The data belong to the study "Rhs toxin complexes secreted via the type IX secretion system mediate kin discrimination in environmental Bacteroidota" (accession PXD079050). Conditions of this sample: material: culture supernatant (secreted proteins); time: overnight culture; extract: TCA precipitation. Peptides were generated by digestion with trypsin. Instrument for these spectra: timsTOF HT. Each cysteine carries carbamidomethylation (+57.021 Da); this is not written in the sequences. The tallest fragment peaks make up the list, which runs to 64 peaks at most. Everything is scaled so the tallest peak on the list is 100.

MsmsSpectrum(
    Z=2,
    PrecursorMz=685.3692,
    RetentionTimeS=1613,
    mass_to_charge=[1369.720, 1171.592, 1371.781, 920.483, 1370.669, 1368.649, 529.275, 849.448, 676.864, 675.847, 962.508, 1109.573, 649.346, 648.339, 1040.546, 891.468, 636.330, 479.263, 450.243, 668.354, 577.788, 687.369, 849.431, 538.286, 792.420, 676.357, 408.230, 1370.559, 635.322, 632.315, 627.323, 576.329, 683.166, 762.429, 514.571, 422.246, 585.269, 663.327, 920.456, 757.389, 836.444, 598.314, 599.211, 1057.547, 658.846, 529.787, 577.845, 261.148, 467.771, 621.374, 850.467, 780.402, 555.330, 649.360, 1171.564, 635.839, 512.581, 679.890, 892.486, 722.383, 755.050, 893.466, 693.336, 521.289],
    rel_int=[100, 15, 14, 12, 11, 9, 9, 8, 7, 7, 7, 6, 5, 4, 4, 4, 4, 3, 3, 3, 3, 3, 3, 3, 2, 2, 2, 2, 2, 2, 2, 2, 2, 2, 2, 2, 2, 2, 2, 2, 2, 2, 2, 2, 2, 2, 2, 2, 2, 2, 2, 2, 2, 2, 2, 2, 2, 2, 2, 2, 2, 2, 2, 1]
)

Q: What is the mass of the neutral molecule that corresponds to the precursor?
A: Taking the proton mass 1.00728 off the m/z and then multiplying by 2 gives 1368.724 Da.

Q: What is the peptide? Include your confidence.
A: VVNHAGALEAFNK
Chance of being right: 0.99
Alternative assignments: none in contention

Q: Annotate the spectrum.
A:
- 408.230: y3+
- 479.263: y4+
- 792.420: y7+
- 849.448: y8+
- 920.483: y9+
- 1057.547: y10+
- 529.275: y10++
- 1171.592: y11+
- 635.839: y12++
- 450.243: b4+
- 521.289: b5+
- 649.346: b7+
- 762.429: b8+
- 891.468: b9+
- 962.508: b10+
- 1109.573: b11+
- 577.788: y11-NH3++
- 627.323: y12-NH3++
- 632.315: b7-NH3+
- 676.357: p-H2O++
- 676.864: p-NH3++
- 1369.720: p+